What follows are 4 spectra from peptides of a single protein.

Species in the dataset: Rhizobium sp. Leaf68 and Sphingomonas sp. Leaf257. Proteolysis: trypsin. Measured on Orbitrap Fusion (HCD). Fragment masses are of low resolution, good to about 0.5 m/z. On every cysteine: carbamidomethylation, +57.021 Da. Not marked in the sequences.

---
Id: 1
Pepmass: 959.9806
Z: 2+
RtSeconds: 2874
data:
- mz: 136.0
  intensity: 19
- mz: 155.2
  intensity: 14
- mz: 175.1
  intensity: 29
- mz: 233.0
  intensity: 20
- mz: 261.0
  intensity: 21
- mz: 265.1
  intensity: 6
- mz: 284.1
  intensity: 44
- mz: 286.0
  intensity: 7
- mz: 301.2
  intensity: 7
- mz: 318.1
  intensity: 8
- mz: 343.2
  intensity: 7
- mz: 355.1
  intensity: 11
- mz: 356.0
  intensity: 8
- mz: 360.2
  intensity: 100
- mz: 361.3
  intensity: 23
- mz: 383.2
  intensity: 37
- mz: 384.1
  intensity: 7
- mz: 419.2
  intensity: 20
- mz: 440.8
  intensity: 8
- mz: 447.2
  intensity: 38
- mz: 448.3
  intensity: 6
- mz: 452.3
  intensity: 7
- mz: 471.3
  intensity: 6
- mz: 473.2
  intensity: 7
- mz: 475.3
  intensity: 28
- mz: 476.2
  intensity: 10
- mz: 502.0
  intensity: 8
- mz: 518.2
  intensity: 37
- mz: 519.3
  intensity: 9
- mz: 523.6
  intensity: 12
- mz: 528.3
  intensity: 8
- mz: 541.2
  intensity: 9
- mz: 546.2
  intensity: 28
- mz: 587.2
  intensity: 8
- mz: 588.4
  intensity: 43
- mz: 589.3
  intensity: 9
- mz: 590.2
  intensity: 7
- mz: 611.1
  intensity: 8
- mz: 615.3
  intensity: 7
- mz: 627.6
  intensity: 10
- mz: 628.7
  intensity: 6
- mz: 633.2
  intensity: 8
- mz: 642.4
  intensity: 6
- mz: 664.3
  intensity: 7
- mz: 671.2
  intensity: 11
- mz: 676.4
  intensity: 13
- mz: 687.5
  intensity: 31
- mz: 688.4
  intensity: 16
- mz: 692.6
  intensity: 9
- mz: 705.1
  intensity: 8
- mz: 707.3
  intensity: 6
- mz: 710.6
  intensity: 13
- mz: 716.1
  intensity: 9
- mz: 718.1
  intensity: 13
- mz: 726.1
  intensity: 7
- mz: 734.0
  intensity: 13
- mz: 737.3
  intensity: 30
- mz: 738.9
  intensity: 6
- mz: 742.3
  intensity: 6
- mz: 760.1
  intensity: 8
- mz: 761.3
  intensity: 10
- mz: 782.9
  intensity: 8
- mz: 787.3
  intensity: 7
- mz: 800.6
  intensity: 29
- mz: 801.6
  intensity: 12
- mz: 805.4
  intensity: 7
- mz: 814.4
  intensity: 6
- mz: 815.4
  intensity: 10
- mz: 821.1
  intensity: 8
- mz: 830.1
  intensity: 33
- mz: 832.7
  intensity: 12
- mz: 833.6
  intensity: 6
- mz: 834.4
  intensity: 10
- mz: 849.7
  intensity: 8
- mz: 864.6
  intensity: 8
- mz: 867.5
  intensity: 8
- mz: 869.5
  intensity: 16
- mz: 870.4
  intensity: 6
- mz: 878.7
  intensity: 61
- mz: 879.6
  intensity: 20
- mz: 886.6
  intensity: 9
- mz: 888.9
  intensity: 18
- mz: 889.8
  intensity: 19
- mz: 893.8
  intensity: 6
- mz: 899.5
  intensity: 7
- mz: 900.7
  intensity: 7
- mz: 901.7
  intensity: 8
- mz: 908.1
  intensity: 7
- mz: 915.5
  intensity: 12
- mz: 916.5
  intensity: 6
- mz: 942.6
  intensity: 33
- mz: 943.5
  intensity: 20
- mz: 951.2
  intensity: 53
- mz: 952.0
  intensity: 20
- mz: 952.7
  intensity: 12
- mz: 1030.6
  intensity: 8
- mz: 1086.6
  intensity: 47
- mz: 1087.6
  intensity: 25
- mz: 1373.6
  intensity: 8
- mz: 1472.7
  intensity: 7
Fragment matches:
* 175.1 = y1 +R
* 360.2 = y3 +GK
* 475.3 = y4 +D
* 588.4 = y5 +I
* 687.5 = y6 +V
* 800.6 = y7 +I
* 915.5 = y8 +D
* 1086.6 = y10 +GN
* 1373.6 = y13 +SAE
* 1472.7 = y14 +V
* 737.3 = y14^2+
* 830.1 = y16^2+ +GE
* 878.7 = y17^2+ +P
* 261.0 = b2 +YP
* 318.1 = b3 +G
* 447.2 = b4 +E
* 546.2 = b5 +V
* 633.2 = b6 +S
* 343.2 = y3-17
* 528.3 = b5-18
* 615.3 = b6-18
* 815.4 = b8-18
* 419.2 = a4
* 518.2 = a5
* 676.4 = a7
* 805.4 = a8
* 951.2 = precursor-18^2+
* 361.3 = y3 iso1
* 448.3 = b4 iso1
* 476.2 = y4 iso1
* 589.3 = y5 iso1
* 688.4 = y6 iso1
* 916.5 = y8 iso1
* 1087.6 = y10 iso1
Suggested sequence: YPGEVSAEGNDIVIDGKR - 0.99

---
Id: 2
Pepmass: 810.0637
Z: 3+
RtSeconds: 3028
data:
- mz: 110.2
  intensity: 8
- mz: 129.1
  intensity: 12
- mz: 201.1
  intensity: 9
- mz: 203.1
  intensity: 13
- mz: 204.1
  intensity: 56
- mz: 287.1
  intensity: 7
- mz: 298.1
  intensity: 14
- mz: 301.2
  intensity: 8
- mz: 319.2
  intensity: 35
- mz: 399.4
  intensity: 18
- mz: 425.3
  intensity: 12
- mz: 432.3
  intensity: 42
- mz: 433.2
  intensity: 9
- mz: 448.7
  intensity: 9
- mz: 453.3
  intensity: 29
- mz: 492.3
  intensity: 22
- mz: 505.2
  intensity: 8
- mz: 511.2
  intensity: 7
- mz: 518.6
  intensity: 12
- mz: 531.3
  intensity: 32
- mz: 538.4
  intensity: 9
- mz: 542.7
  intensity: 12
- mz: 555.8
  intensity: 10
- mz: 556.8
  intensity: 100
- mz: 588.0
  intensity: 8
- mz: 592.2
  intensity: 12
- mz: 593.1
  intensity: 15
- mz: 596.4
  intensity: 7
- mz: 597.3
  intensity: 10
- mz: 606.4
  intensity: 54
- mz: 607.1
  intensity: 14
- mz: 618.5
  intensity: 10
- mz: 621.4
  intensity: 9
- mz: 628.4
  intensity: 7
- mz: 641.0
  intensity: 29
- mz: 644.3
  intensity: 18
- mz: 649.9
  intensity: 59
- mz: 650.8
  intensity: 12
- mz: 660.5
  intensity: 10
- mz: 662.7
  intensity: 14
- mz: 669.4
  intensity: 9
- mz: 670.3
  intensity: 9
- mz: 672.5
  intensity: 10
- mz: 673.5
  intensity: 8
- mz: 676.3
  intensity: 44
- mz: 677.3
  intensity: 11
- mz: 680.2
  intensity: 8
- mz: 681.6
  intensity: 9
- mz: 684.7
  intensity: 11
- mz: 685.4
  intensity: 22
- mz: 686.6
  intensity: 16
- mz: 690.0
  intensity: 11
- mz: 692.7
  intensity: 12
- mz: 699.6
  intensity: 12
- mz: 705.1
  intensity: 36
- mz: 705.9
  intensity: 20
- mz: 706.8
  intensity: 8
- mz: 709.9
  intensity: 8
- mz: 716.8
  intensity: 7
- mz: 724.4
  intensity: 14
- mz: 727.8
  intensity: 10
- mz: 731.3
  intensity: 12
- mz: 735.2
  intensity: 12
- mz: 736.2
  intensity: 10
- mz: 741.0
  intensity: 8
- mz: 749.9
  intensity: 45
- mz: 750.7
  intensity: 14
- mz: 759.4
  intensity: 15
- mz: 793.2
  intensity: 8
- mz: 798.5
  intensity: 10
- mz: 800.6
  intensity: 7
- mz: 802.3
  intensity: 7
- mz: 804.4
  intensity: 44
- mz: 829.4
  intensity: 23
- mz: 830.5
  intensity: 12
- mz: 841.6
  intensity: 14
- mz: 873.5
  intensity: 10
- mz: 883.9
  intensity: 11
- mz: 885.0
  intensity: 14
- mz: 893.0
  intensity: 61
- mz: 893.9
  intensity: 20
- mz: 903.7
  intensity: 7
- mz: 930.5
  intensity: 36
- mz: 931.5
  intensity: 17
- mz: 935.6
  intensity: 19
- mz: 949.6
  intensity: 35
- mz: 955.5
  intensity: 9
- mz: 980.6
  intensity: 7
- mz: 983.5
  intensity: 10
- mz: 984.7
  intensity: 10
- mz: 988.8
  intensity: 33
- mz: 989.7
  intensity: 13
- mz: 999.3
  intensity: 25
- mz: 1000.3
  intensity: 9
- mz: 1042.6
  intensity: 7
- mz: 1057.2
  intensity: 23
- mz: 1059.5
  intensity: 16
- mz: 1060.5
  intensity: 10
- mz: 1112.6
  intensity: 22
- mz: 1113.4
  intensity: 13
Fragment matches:
* 204.1 = y2 +GK
* 319.2 = y3 +D
* 432.3 = y4 +I
* 531.3 = y5 +V
* 644.3 = y6 +I
* 759.4 = y7 +D
* 873.5 = y8 +N
* 930.5 = y9 +G
* 1059.5 = y10 +E
* 800.6 = y16^2+
* 988.8 = y19^2+ +GRY
* 1057.2 = y20^2+ +H
* 705.1 = y20^3+
* 203.1 = b2 +DS
* 453.3 = b4 +IH
* 829.4 = b7 +GRY
* 983.5 = b9 +PG
* 1112.6 = b10 +E
* 606.4 = b11^2+ +V
* 649.9 = b12^2+ +S
* 685.4 = b13^2+ +A
* 749.9 = b14^2+ +E
* 893.0 = b17^2+ +GND
* 949.6 = b18^2+ +I
* 129.1 = y1-18
* 301.2 = y3-18
* 1042.6 = y10-17
* 298.1 = b3-18
* 676.3 = b13-18^2+
* 741.0 = b14-18^2+
* 955.5 = a9
* 492.3 = b5-18 or b9^2+
* 556.8 = b10^2+ or y11-18^2+
* 804.4 = precursor-18^3+
* 110.2 = H immonium
* 433.2 = y4 iso1
* 830.5 = b7 iso1
* 931.5 = y9 iso1
* 1060.5 = y10 iso1
* 1113.4 = b10 iso1
Suggested sequence: DSIHGRYPGEVSAEGNDIVIDGK - 0.99

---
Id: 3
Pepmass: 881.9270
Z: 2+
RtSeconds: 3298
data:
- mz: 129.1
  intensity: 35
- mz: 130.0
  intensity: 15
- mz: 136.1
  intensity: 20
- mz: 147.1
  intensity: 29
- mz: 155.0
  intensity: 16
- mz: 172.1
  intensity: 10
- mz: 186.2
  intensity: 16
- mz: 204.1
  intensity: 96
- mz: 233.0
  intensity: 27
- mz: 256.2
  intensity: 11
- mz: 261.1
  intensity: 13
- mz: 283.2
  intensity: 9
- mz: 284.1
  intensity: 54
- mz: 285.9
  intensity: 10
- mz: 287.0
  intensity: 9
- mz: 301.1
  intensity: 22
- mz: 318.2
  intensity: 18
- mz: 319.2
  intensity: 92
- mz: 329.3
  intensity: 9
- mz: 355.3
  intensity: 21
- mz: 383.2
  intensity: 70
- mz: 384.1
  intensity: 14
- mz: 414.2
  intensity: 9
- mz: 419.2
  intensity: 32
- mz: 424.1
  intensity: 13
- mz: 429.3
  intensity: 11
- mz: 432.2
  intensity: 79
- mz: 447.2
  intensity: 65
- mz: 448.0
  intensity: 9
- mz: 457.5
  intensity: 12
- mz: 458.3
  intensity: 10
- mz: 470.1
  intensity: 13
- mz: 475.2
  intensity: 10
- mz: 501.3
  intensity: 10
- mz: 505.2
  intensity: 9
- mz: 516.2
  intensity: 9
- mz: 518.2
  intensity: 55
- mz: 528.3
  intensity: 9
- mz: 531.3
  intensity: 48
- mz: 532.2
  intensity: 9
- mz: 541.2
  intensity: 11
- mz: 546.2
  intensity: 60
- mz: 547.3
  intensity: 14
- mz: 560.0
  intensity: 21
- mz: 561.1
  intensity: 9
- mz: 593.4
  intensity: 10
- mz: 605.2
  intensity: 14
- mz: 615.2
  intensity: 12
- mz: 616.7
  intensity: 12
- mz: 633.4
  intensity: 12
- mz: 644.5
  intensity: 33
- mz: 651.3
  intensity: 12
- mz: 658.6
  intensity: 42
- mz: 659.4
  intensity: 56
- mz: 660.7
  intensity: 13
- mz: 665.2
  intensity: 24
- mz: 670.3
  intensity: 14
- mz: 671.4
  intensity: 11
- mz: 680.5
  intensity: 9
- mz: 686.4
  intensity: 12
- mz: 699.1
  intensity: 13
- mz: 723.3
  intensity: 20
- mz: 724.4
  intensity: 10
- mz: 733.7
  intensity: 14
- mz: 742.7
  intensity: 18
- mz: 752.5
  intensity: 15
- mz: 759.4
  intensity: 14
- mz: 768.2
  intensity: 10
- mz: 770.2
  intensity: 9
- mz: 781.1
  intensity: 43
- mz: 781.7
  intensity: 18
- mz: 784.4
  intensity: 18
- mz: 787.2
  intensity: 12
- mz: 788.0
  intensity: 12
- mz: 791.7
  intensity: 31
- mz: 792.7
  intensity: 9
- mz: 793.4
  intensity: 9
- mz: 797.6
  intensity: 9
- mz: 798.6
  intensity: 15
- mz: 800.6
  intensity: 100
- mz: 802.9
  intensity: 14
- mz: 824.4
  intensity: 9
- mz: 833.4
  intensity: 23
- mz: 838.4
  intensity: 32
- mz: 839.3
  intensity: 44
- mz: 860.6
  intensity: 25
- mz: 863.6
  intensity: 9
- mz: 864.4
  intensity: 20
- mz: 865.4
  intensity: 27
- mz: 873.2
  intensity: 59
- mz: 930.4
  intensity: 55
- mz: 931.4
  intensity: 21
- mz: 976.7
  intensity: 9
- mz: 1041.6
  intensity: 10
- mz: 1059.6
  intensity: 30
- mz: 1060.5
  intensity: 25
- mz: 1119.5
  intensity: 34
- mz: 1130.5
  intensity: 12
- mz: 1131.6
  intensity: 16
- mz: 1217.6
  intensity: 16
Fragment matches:
* 147.1 = y1 +K
* 204.1 = y2 +G
* 319.2 = y3 +D
* 432.2 = y4 +I
* 531.3 = y5 +V
* 644.5 = y6 +I
* 759.4 = y7 +D
* 930.4 = y9 +GN
* 1059.6 = y10 +E
* 1130.5 = y11 +A
* 1217.6 = y12 +S
* 723.3 = y14^2+ +EV
* 800.6 = y16^2+ +PG
* 261.1 = b2 +YP
* 318.2 = b3 +G
* 447.2 = b4 +E
* 546.2 = b5 +V
* 633.4 = b6 +S
* 833.4 = b8 +AE
* 1119.5 = b11 +GND
* 129.1 = y1-18
* 186.2 = y2-18
* 429.3 = b4-18
* 528.3 = b5-18
* 615.2 = b6-18
* 233.0 = a2
* 419.2 = a4
* 518.2 = a5
* 605.2 = a6
* 301.1 = y3-18 or b3-17
* 873.2 = precursor-18^2+
* 448.0 = b4 iso1
* 532.2 = y5 iso1
* 547.3 = b5 iso1
* 931.4 = y9 iso1
* 1060.5 = y10 iso1
Suggested sequence: YPGEVSAEGNDIVIDGK - 0.99

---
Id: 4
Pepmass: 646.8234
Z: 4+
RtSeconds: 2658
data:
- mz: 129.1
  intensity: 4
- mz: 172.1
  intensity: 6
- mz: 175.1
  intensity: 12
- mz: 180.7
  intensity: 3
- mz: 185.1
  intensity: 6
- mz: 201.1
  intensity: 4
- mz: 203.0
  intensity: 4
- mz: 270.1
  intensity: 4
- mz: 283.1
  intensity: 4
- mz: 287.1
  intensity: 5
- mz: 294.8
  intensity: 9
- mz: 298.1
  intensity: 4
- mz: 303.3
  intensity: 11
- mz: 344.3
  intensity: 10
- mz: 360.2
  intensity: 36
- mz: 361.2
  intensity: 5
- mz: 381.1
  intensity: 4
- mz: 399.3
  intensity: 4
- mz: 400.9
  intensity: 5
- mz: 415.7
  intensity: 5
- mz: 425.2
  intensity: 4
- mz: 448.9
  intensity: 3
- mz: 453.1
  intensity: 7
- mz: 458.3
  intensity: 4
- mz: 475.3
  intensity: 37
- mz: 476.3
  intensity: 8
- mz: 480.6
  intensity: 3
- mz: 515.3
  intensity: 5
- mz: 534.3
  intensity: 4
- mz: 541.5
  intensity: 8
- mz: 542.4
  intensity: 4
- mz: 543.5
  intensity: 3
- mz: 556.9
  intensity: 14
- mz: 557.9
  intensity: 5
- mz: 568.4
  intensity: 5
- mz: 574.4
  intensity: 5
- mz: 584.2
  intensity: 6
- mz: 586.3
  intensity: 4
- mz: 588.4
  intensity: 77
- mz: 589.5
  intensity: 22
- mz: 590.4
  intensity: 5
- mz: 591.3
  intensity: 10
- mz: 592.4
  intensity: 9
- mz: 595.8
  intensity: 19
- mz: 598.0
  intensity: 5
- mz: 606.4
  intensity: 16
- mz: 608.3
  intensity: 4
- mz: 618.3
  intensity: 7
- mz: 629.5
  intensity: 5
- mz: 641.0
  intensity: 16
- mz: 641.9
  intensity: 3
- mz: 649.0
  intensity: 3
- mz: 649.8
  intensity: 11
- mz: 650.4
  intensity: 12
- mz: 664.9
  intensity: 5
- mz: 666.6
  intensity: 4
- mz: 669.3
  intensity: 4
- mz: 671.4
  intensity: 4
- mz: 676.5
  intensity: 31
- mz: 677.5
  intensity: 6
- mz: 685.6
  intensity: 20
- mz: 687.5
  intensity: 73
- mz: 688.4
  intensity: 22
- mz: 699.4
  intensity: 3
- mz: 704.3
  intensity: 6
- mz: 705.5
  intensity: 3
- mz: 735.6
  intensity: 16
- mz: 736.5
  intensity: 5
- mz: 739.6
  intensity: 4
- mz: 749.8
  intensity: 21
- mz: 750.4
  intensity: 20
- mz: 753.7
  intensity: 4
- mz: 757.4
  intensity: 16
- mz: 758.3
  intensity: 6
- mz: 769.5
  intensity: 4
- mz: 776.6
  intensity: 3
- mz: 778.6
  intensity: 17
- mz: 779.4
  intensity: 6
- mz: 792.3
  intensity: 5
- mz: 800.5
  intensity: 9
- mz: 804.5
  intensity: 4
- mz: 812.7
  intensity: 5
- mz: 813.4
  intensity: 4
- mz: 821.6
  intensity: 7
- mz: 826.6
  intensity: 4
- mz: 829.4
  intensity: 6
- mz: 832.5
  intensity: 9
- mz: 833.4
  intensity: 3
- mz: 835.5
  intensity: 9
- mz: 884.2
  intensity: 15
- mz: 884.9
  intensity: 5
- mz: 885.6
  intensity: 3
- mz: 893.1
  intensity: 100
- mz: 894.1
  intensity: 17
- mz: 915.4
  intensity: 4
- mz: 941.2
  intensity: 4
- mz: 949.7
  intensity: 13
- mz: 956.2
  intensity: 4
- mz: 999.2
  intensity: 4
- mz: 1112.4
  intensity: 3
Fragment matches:
* 303.3 = y2 +KR
* 360.2 = y3 +G
* 475.3 = y4 +D
* 588.4 = y5 +I
* 294.8 = y5^2+
* 687.5 = y6 +V
* 344.3 = y6^2+
* 800.5 = y7 +I
* 757.4 = y21^3+
* 829.4 = b7
* 556.9 = b10^2+ +PGE
* 606.4 = b11^2+ +V
* 649.8 = b12^2+ +S
* 685.6 = b13^2+ +A
* 749.8 = b14^2+ +E
* 778.6 = b15^2+ +G
* 835.5 = b16^2+ +N
* 893.1 = b17^2+ +D
* 595.8 = b17^3+
* 949.7 = b18^2+ +I
* 185.1 = b2-18
* 641.0 = b12-18^2+
* 676.5 = b13-18^2+
* 175.1 = y1 or a2
* 361.2 = y3 iso1
* 476.3 = y4 iso1
* 589.5 = y5 iso1
* 688.4 = y6 iso1
Suggested sequence: DSIHGRYPGEVSAEGNDIVIDGKR - 0.99

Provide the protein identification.
Glyceraldehyde-3-phosphate dehydrogenase (gapA, A0A147J2A9, Sphingomonas sanguinis).

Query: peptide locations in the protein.
DSIHGRYPGEVSAEGNDIVIDGK (50-72), DSIHGRYPGEVSAEGNDIVIDGKR (50-73), YPGEVSAEGNDIVIDGK (56-72), YPGEVSAEGNDIVIDGKR (56-73).

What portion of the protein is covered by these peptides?
Residues covered: 24; residues in the protein: 336; coverage: 7%.